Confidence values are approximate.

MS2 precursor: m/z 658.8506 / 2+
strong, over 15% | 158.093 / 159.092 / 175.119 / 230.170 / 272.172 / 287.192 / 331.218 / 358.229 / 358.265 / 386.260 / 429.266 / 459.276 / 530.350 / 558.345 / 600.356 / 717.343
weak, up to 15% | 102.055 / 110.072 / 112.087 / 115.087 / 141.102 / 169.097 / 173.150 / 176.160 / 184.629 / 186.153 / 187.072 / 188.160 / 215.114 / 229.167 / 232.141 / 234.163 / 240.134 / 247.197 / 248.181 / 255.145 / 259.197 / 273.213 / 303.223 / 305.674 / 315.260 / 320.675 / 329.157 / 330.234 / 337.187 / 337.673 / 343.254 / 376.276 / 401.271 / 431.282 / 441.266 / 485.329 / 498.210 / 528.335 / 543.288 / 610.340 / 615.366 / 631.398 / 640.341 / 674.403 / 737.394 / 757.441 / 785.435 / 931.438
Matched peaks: 175.12 = y1+ | 232.14 = y2+ | 717.34 = y6+ | 931.44 = y8+ | 287.19 = b1+ | 386.26 = b2+ | 485.33 = b3+ | 600.36 = b4+ | 785.44 = b6+ | 158.09 = y1-NH3+ | 215.11 = y2-NH3+ | 329.16 = y3-NH3+ | 259.20 = a1+ | 358.27 = a2+ | 757.44 = a6+ | 112.09 = imm R-NH3 | 159.09 = imm W | 230.17 = whole tag
ID: [+229.1629]-GVVDGQWNGR [confident, 99%]
Modifications: a TMT 6/10/11-plex tag on the N-terminus
Elemental formula: C54[13C]4H90N17[15N]O17
Explained intensity: 46%
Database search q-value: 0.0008
Protein: FAD-binding FR-type domain-containing protein (EHUX00137_LOCUS24786, A0A6V2SLS5)
Location: 95-104
Protein's organism: Emiliania huxleyi

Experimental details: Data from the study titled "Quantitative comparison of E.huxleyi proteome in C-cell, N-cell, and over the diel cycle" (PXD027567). Sample origin: Emiliania huxleyi. Digestion: trypsin. Which instrument and fragmentation? Q Exactive HF and HCD.